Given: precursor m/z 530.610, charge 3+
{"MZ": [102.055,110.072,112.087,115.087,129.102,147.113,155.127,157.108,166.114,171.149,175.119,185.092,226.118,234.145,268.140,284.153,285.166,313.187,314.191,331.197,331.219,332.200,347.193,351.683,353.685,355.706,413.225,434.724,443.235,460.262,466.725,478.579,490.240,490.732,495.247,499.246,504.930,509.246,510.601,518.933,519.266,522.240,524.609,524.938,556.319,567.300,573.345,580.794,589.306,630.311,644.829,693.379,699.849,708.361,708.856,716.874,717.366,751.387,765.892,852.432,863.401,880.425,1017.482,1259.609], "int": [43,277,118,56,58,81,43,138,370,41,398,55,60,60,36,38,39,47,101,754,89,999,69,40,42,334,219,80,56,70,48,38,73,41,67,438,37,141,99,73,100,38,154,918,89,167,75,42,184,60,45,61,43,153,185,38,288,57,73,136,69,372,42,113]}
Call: RQQPGPSEHIERR (prob. 90%)
Mods: none
Matched intensity: 63%
Protein match: Vasodilator-stimulated phosphoprotein (VASP, P50552)
Residues: 143-155
Species: Homo sapiens
Residues the ladder does not order: P4-G5, P6-S7
Fragment ions: precursor-NH3^3+ (524.938); y1 (175.119); b8 (880.425); y2^2+ (166.114); y5^2+ (355.706); y12^2+ (717.366); imm H (110.072); b3 (413.225); y12-NH3^2+ (708.856); y10^2+ (589.306); b5 (567.300); precursor-H2O^3+ (524.609); b12^2+ (708.361); b9^2+ (509.246); y1-H2O (157.108); a8 (852.432); imm R-NH3 (112.087); b11 (1259.609); y2-NH3 (314.191); y2 (331.219); y4-NH3 (556.319); y4 (573.345); y3 (460.262); y5-NH3^2+ (347.193); b8-NH3 (863.401); y5-NH3 (693.379); b11^2+ (630.311); int(QP) (226.118); b7 (751.387); y3-NH3 (443.235); int(PS) (185.092); b12-NH3^2+ (699.849); imm E (102.055); b9 (1017.482); y10-NH3^2+ (580.794); b2 (285.166); y12^3+ (478.579); b5^2+ (284.153); b2-NH3 (268.140)

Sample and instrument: Organism: Homo sapiens. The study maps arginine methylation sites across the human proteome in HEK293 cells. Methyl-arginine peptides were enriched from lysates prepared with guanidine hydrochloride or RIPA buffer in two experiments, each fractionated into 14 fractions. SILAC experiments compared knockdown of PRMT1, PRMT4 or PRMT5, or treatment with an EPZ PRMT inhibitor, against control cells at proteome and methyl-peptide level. Conditions of this sample: strain: HEK293; material: cells; extract: total proteome; method: SILAC labelling; fraction: 03. Digestion enzyme: trypsin. Peptides were fragmented with HCD.